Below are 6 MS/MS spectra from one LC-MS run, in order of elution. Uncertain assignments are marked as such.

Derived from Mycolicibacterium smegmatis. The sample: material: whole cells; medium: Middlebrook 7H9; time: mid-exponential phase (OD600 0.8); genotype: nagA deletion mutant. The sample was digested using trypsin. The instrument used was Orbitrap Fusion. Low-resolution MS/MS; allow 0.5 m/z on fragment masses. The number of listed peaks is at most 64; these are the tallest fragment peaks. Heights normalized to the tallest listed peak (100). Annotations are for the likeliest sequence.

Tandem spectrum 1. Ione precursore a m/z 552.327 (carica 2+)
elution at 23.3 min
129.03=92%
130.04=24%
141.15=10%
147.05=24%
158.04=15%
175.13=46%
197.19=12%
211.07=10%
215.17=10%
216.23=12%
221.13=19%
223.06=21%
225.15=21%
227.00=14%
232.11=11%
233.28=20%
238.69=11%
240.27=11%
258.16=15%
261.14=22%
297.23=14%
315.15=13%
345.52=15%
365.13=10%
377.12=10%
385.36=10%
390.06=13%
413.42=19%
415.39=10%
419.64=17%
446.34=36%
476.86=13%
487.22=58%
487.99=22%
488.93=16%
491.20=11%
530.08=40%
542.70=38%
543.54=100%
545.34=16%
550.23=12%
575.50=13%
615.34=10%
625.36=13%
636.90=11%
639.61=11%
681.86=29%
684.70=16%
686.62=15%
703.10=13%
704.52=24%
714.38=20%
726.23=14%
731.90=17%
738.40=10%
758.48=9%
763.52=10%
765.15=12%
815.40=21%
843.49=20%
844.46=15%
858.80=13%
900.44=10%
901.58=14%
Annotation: precursor-H2O++ = 543.54, y1-H2O = 129.03, y1 = 147.05, b6-NH3 = 714.38, b2 = 227.00, y5 = 615.34
Sequences that fit:
1. LLFDNQLIK: 0.25

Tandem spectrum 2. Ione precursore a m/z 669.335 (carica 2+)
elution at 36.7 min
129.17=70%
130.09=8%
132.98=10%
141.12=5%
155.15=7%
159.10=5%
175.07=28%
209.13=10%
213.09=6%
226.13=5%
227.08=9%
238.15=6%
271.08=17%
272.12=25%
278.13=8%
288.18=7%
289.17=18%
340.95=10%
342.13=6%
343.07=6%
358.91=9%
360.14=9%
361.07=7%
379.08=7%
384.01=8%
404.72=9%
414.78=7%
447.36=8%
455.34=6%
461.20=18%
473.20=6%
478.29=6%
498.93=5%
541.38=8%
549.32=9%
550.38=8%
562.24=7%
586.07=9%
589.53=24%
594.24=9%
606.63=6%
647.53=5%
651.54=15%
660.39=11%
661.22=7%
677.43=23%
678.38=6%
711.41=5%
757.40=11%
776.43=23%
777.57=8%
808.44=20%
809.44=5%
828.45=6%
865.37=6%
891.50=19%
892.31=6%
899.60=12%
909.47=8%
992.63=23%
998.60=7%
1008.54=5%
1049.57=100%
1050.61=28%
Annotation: b9 = 1049.57, b9 13C = 1050.61, y1 = 175.07, y2-NH3 = 272.12, y6 = 677.43, y2 = 289.17, y2-H2O = 271.08, y3 = 360.14, y6 13C = 678.38
Sequences that fit:
1. M(ox)ERLDVAFANR: 0.65

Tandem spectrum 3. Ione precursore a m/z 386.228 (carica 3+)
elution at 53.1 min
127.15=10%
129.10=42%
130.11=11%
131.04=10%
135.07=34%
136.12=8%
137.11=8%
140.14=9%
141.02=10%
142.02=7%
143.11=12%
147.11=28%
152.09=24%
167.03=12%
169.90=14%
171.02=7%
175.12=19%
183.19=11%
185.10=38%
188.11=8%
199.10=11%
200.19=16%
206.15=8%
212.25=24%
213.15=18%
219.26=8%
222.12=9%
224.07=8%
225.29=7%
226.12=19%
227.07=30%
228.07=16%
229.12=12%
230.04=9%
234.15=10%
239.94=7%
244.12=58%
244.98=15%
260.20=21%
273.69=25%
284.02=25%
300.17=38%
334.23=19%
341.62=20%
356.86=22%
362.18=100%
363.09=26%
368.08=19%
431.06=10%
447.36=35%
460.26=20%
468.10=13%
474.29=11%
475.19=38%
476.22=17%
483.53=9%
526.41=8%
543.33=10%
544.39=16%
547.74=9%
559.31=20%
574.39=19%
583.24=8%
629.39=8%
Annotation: y4 = 362.18, y1-H2O = 129.10, y5 = 475.19, y1 = 147.11, y4 13C = 363.09, y6 = 574.39, b6 = 583.24
Sequences that fit:
1. NGANLLVLSGAK: 0.70

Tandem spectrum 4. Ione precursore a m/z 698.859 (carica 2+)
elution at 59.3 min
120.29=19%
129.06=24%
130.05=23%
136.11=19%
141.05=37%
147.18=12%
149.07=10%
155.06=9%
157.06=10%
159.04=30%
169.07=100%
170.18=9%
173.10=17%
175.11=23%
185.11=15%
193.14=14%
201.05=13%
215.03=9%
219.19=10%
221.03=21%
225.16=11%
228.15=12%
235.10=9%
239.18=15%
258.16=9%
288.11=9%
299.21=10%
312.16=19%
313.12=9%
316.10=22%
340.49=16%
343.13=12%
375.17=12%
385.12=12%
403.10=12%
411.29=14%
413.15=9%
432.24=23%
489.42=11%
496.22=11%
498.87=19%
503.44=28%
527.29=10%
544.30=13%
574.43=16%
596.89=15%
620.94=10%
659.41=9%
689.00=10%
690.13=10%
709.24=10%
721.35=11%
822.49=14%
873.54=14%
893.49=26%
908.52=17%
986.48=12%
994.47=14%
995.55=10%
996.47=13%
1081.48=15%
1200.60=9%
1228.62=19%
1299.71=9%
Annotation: b2 = 169.07, a2 = 141.05, y9 = 893.49, y1-H2O = 129.06, y4 = 432.24, b3 = 316.10, y12 = 1228.62, y6 = 574.43, y11 = 1081.48, y10 = 994.47, y8 = 822.49, y1 = 147.18, b4 = 403.10, y3 or a4 = 375.17, b4-H2O = 385.12, y7 = 721.35, y10 13C = 995.55, a3 = 288.11, y2-H2O = 258.16, y13 = 1299.71
Sequences that fit:
1. PAFSTATFAAGVEK: 0.90

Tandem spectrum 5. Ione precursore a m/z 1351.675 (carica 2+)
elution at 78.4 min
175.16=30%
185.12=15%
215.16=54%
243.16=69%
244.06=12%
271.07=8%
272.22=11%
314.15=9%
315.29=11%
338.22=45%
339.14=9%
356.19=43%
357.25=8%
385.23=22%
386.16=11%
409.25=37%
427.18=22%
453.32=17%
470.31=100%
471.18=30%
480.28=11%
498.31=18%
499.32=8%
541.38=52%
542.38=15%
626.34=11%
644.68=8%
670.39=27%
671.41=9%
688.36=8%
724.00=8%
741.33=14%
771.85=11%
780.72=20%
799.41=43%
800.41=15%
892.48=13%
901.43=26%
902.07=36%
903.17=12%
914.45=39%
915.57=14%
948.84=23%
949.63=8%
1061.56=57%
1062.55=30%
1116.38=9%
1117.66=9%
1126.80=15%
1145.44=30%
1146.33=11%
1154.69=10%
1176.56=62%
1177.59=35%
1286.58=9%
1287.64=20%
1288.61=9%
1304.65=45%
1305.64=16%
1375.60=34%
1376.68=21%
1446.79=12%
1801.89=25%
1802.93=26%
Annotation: b4 = 470.31, b5 = 541.38, b3-NH3 = 338.22, y8-NH3 = 799.41, b8 = 914.45, b4 13C = 471.18, y1 = 175.16, y25++ = 1287.64, b4-NH3 = 453.32, b5 13C = 542.38, y8-NH3 13C = 800.41, b8 13C = 915.57, a6 = 626.34, y2 = 272.22
Sequences that fit:
1. QLLDALLM(ox)VSGNDAANMLADMLGGPR: 0.15
2. RLNDTYGRELGEPFTTAGLC(cam)LYR: 0.15

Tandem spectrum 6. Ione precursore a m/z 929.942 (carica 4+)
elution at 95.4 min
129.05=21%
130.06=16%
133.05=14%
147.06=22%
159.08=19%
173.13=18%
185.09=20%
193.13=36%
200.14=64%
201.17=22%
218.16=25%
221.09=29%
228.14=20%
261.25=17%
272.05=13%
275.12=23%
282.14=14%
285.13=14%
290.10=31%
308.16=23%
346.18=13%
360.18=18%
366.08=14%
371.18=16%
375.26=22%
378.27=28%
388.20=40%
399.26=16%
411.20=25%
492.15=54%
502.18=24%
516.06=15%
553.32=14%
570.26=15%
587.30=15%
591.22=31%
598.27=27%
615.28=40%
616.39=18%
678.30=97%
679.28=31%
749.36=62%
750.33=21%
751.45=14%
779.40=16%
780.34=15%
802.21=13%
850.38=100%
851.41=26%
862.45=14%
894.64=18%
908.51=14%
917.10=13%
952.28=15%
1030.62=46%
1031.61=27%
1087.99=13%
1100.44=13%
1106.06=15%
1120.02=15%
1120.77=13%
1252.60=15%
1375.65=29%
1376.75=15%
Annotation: no ion series assigned
Sequences that fit: none found